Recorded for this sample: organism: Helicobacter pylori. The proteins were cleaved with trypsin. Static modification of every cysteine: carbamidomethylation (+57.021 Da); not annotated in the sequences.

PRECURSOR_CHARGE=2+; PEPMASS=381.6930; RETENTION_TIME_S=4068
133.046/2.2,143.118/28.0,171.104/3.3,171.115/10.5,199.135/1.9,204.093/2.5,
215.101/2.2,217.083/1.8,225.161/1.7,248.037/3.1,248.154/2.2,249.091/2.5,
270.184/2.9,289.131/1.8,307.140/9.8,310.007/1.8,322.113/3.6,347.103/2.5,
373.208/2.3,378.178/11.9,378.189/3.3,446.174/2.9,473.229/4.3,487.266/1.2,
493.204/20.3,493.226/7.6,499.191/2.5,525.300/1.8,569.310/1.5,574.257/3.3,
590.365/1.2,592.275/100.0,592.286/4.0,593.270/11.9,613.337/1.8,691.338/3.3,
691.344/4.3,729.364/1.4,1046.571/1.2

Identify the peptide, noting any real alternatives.
AVVDACK (secure)

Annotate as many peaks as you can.
y2 307.14 | y3 378.18 | y4 493.20 | y5 592.28 | y6 691.34 | b2 171.12 | b3 270.18 | y2-H2O 289.13 | y5-H2O 574.26 | a2 143.12 | internal VD 215.10 | internal DAC 347.10

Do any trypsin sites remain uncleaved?
None were missed.

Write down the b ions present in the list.
b2 and b3.

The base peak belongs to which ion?
At m/z 592.275: y5, corresponding to the last 5 residues (VDACK), charge 1+.

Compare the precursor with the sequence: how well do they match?
Theory gives m/z 381.6944; the error is then -3.6 ppm.